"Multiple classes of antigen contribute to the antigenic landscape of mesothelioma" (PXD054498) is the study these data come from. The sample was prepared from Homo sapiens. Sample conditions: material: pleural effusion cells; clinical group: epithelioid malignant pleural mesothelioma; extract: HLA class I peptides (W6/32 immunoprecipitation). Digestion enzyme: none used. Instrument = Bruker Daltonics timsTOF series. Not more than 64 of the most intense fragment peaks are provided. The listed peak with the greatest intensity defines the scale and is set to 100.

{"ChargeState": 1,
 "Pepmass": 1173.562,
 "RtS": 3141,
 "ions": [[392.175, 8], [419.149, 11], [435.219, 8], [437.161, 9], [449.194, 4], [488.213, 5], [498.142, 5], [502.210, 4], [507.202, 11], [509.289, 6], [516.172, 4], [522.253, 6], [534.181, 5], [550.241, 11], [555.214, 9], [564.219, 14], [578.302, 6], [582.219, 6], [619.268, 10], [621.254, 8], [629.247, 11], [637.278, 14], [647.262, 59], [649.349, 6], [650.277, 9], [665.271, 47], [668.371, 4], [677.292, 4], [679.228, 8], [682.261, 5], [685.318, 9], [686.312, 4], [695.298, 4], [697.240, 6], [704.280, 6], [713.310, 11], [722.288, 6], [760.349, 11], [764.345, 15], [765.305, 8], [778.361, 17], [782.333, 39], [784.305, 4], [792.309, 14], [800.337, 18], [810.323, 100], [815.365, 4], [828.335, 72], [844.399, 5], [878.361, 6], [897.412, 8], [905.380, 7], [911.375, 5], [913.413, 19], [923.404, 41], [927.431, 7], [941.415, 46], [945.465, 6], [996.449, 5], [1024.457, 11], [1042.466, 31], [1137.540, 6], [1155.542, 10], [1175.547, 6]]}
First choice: DLYDGTYITL [very high, 99%]
Formula: C54H80N10O19; Matched intensity: 62%; Source protein: Tetratricopeptide repeat protein 17 (TTC17, Q96AE7); Location: 125-134; Protein's organism: Homo sapiens; Order not shown by the fragments: D1-L2
Fragment matches:
y4 509.29
y8 945.47
b3 +DLY 392.18
b4 +D 507.20
b5 +G 564.22
b6 +T 665.27
b7 +Y 828.34
b8 +I 941.42
b9 +T 1042.47
y6-H2O 649.35
y8-H2O 927.43
b6-H2O 647.26
b7-H2O 810.32
b8-H2O 923.40
b9-H2O 1024.46
a6 637.28
a7 800.34
a8 913.41
precursor-H2O 1155.54
internal GTYI 435.22
internal YDGT 437.16
internal LYDG 449.19